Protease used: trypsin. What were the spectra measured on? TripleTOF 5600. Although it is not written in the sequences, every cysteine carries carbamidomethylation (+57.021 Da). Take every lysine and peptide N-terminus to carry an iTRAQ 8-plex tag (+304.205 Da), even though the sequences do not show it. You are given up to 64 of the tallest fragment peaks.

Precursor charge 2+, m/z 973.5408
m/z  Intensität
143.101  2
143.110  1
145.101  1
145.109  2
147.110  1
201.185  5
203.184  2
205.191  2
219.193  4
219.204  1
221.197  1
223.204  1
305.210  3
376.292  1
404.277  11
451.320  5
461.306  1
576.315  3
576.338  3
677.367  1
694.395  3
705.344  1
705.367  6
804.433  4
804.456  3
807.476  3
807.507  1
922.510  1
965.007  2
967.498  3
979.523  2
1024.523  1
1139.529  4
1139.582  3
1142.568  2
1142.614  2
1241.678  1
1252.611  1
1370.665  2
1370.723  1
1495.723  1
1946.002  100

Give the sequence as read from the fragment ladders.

The precursor ion (m/z 973.5408, charge 2+) has a neutral mass of 1945.067 Da.

Series: y; read from: C-terminus; start: water plus a proton (19.018):
y1 451.320: +432.302 = K(+304.21)
y3 694.395: +243.075 = a gap that fits D + Q, or E + N (order open)
y4 807.476: +113.081 = L/I
y5 922.510: +115.034 = D
y6 979.523: +57.013 = G
What is left from the last y ion to MH+: 966.55 = an open gap

The b series is read from the N-terminus and starts from a proton (1.007):
b1 404.277: +403.270 = V with the terminal +304.21
b2 461.306: +57.029 = G
b3 576.338: +115.032 = D
b4 705.367: +129.029 = E
b5 804.433: +99.066 = V
b6 967.498: +163.065 = Y
b7 1024.523: +57.025 = G
b(n) 1495.723: +471.200 = an open gap
What is left from the last b ion to MH+ less water: 432.34 = K(+304.21)

Sequence with mass gaps: VGDEVYGDL[gap 243.075]K. Read L as L or I.

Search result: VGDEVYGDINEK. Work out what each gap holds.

243.075: NE, 243.086 by calculation
The peptide's calculated mass is 1945.025 Da.

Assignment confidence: very high, 99%
Peak labels:
- 305.210: intact tag
- 376.292: a1+
- 404.277: b1+
- 451.320: y1+
- 461.306: b2+
- 576.338: b3+
- 677.367: y3-NH3+
- 694.395: y3+
- 705.367: b4+
- 804.433: b5+
- 807.476: y4+
- 922.510: y5+
- 965.007: prec-NH3++
- 967.498: b6+
- 979.523: y6+
- 1024.523: b7+
- 1139.529: b8+
- 1142.614: y7+
- 1241.678: y8+
- 1252.611: b9+
- 1370.723: y9+
- 1495.723: b11+